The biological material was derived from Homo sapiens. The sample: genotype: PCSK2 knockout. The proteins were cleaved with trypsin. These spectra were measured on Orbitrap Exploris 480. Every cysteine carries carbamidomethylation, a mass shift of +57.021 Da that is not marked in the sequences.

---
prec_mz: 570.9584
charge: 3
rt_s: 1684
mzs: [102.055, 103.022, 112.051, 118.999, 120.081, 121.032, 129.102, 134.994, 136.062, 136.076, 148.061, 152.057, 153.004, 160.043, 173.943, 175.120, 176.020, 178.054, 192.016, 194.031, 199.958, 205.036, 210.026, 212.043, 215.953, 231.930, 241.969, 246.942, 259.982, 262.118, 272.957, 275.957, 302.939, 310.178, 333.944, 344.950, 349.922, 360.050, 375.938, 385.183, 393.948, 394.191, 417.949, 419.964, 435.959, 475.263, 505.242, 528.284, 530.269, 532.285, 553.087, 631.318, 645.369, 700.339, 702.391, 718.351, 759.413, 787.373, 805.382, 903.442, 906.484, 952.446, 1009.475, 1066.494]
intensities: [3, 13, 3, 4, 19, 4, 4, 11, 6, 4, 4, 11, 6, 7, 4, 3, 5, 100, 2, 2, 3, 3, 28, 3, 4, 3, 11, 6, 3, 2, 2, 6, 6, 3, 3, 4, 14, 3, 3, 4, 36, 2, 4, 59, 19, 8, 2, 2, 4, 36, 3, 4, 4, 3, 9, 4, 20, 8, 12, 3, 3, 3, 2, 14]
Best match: RQSSATSSFGGLGGGSVR
Estimated probability: 0.99
Mods: none | Precursor mass error: +5.2 ppm | Bonds covered: 10 of 17 | Organism: Homo sapiens | Precursor neutral mass: 1709.853 Da | Cleavage: one end was not made by the enzyme | Residues whose order the peaks leave open: R1-A5, G14-V17
Assigned peaks: y6 532.285 | y9 759.413 | immonium F 120.081 | b11 1066.494 | b8 805.382 | y8 702.391 | b8-H2O 787.373 | y5 475.263 | b6 631.318 | y7 645.369 | b5 530.269 | b7 718.351 | b9 952.446 | y10 906.484 | y1 175.120 | b7-H2O 700.339 | b8-H2O++ 394.191 | b10++ 505.242 | b10 1009.475 | int. FGG 262.118